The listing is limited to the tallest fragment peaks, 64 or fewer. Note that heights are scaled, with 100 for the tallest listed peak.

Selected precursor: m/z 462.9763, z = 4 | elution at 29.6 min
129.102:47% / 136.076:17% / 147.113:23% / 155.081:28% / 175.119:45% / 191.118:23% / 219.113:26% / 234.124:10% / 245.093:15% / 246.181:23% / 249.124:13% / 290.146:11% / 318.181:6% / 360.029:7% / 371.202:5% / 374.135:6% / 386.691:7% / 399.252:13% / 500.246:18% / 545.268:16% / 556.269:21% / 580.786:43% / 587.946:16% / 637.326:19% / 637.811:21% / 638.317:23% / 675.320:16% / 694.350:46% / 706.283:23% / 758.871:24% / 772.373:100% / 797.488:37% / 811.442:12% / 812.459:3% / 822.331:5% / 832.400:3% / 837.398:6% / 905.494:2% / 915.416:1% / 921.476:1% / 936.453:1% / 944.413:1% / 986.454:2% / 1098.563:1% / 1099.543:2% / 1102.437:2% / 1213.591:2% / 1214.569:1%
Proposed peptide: ANFENLAKEREQEDR
Probability correct: 98%
Runners-up: none close
Mods: none
Chemical formula: C76H121N25O29
Theoretical neutral mass: 1847.8762 Da
Error: -0.1 ppm
Intensity explained: 28%
Cleavages seen: 7 of 14
Protein: Src substrate cortactin (Cttn, Q60598)
Neutral mass: 1847.876 Da
Order not shown by the fragments: A1-F3, K8-E13
Fragment assignments: {"175.119": "y1+", "290.146": "y2+", "545.268": "y8++", "580.786": "y9++", "637.326": "y10++", "694.350": "y11++", "758.871": "y12++", "944.413": "y7-NH3+", "500.246": "b9-H2O++"}

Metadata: The sample was obtained from Mus musculus. The study asks how the Xist-binding protein SPEN mediates gene silencing during X-chromosome loss of activity in mouse embryos and embryonic stem cells. Proteomics after GFP-trap pull-down from nuclear extracts was used to identify protein partners of SPEN's SPOC domain. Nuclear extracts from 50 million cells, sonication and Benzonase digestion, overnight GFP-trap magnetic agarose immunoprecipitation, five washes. The sample: material: nuclear extract; extract: GFP-trap immunoprecipitate. The protease used was trypsin. The instrument in this experiment was Q Exactive HF-X; ions were fragmented by HCD.